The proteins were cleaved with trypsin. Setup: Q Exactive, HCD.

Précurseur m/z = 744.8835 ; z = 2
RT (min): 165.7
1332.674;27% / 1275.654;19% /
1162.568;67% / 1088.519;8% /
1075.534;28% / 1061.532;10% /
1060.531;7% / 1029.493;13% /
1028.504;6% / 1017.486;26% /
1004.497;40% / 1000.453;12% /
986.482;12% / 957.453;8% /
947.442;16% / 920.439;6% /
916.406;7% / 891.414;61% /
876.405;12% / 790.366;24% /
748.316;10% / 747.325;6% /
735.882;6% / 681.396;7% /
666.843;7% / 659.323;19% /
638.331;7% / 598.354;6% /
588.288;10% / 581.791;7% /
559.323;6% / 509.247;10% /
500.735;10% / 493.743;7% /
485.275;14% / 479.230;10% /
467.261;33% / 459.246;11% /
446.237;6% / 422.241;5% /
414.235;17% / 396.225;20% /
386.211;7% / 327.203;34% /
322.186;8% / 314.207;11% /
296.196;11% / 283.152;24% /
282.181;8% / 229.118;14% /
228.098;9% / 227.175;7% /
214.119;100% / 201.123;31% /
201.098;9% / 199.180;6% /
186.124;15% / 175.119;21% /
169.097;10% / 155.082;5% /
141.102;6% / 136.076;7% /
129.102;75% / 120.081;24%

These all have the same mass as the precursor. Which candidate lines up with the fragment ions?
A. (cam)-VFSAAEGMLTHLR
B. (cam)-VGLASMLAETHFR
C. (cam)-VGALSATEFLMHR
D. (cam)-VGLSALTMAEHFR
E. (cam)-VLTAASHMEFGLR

The answer is D.

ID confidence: 90%
Peak labels:
immonium F 120.081
a1+ 129.102
y1+ 175.119
a2+ 186.124
int LS 201.123
b2+ 214.119
y2+ 322.186
b3+ 327.203
b4-H2O+ 396.225
b4+ 414.235
y3+ 459.246
b5-H2O+ 467.261
b5+ 485.275
y8-H2O++ 493.743
y10++ 581.791
y4+ 588.288
b6+ 598.354
y11++ 638.331
y5+ 659.323
y12++ 666.843
b7-H2O+ 681.396
parent-H2O++ 735.882
y6+ 790.366
y7+ 891.414
y8-H2O+ 986.482
y8+ 1004.497
y9+ 1075.534
y10+ 1162.568
y11+ 1275.654
y12+ 1332.674